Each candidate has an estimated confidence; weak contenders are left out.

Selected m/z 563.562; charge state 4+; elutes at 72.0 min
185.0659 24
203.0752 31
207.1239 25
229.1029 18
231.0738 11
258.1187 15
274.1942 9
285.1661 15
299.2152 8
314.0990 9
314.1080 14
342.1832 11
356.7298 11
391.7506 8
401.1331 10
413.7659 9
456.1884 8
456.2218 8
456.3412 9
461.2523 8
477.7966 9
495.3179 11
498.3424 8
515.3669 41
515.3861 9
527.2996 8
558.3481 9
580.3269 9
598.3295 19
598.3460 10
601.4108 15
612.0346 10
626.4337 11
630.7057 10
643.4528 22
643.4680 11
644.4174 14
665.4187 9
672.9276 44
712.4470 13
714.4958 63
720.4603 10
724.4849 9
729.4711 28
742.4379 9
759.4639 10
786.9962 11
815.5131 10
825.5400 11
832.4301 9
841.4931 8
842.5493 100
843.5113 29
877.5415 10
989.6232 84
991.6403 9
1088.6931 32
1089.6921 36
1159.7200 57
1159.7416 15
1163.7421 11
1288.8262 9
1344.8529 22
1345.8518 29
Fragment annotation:
515.3669  y4
643.4680  y5
714.4958  y6
842.5493  y7
989.6232  y8
495.3179  y8(2+)
1088.6931  y9
1159.7416  y10
644.4174  y11(2+)
1344.8529  y12
672.9276  y12(2+)
729.4711  y13(2+)
843.5113  y16(2+)
498.3424  y4-NH3
626.4337  y5-NH3
825.5400  y7-NH3
314.0990  b3-H2O
401.1331  b4-H2O
1089.6921  y9 13C
1345.8518  y12 13C
Peptide call: DDTSFGGNLGKAVFQAKKRVL
Est. probability: 0.99
Molecular formula: C100H163N29O30; Calculated monoisotopic mass: 2250.2121 Da; Backbone bonds with an ion: 11 of 20; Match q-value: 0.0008; Neutral mass: 2250.219 Da

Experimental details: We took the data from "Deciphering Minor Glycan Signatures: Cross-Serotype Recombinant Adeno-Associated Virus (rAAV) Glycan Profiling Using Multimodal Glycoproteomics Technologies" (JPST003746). Experimental condition: organism: adeno-associated virus (recombinant vector); strain: AAV serotype 5; material: purified recombinant AAV vector preparation. Protease used: Asp-N. Tandem mass spectra were obtained on timsTOF fleX MALDI-2.